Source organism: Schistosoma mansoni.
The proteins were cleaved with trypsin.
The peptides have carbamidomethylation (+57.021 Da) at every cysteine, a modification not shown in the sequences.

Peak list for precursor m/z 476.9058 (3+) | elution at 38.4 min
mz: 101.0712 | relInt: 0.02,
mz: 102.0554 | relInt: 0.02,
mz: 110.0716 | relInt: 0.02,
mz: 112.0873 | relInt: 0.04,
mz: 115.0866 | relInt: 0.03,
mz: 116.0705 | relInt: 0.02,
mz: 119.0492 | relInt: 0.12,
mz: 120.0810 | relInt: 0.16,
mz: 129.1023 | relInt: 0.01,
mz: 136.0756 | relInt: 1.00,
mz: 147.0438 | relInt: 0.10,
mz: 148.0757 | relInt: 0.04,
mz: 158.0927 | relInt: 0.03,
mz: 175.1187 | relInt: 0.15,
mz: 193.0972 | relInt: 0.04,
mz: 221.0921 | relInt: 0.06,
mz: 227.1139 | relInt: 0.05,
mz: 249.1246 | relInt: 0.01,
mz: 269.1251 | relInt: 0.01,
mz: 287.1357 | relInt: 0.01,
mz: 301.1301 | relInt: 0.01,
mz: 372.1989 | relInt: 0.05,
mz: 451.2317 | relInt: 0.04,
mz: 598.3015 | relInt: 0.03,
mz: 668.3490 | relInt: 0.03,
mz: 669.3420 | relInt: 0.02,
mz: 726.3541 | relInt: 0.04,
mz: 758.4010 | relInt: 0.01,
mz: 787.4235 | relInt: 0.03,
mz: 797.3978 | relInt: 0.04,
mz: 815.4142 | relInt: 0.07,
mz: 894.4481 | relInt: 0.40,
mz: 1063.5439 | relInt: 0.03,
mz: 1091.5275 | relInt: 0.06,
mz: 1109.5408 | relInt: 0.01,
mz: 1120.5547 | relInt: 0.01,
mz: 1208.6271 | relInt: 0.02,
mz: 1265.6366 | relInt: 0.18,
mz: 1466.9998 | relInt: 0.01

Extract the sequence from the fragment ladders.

The precursor ion (m/z 476.9058, charge 3+) has a neutral mass of 1427.696 Da.

Stepping through the y ions from the C-terminus, beginning from water plus a proton (19.018):
y1 175.1187: +156.1009 = R
y3 451.2317: +276.1130 = a gap consistent with E + F
y4 598.3015: +147.0698 = F
y5 669.3420: +71.0405 = A
y6 726.3541: +57.0121 = G
y7 797.3978: +71.0437 = A
y8 894.4481: +97.0503 = P
y? 1208.6271: +314.1790 = a gap consistent with K + W
y? 1265.6366: +57.0095 = G
What remains between the final y ion and the whole peptide (MH+)? 163.07 = Y

What the steps support is YG[gap 314.1790]PAGAF[gap 276.1130]R; they leave the rest open.

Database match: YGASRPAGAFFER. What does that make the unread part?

The gap of 314.1790 is ASR, calculated 314.170.
The gap of 276.1130 is FE, calculated 276.111.
The whole peptide comes to 1427.695 Da, against 1427.696 measured.

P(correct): 0.99
Fragment annotation:
175.12 y(1)
451.23 y(3)
598.30 y(4)
669.34 y(5)
726.35 y(6)
797.40 y(7)
894.45 y(8)
1208.63 y(11)
1265.64 y(12)
221.09 b(2)
158.09 y(1)-NH3
287.14 y(2)-NH3
1120.55 y(10)-NH3
193.10 a(2)
372.20 int. GASR
102.06 immonium E
112.09 immonium R-NH3
120.08 immonium F
136.08 immonium Y